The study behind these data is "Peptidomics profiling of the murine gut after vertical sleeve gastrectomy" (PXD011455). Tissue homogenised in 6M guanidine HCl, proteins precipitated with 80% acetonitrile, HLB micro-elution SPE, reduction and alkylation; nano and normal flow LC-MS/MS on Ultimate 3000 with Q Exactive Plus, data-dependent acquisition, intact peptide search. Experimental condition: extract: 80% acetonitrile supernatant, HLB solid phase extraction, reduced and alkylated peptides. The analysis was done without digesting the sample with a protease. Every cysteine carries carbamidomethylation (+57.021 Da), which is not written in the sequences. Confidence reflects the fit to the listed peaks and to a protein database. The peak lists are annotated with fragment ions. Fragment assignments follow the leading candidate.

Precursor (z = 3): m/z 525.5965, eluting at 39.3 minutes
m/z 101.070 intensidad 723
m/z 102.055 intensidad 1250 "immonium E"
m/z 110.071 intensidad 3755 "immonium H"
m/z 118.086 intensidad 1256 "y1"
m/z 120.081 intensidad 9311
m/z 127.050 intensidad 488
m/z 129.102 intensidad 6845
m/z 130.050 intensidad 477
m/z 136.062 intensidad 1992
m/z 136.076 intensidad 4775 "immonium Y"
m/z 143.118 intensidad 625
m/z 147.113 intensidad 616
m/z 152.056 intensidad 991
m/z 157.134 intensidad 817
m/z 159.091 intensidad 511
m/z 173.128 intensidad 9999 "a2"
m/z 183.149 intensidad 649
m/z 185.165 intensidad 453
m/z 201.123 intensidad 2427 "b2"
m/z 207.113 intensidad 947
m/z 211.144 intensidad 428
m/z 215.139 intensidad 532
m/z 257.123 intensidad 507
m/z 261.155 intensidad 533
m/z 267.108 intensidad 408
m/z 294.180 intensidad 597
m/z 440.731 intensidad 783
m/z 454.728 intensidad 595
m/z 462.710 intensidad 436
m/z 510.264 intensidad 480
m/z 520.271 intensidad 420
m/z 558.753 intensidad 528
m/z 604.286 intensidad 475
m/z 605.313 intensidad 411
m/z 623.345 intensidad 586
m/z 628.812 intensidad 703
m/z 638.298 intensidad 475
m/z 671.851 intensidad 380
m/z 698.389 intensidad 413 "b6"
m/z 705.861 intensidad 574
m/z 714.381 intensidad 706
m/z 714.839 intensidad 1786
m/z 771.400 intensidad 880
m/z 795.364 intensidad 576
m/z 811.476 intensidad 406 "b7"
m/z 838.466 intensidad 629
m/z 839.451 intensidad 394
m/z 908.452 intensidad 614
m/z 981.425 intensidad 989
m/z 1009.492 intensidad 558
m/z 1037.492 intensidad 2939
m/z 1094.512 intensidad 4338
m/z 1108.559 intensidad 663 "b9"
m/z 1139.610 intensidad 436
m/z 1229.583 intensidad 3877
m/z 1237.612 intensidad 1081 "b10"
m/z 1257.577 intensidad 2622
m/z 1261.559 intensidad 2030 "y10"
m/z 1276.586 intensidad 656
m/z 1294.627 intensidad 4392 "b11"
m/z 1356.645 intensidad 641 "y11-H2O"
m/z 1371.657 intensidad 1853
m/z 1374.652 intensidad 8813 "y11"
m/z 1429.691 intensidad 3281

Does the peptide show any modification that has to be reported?
Negative.

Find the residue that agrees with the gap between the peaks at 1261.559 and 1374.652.
The observed gap, 113.093, agrees with the residue mass of leucine or isoleucine (L/I), 113.084.

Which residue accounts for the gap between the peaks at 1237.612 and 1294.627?
The spacing of 57.015 matches glycine (G), whose residue mass is 57.021.

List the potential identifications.
SLINRNICHEGYV
Probability correct: 99%
Other contenders: none

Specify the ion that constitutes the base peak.
At m/z 173.128 the ion is a2, which denotes the first 2 residues (SL), charge 1+, minus CO.

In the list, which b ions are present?
b2, b6, b7, b9, b10 and b11.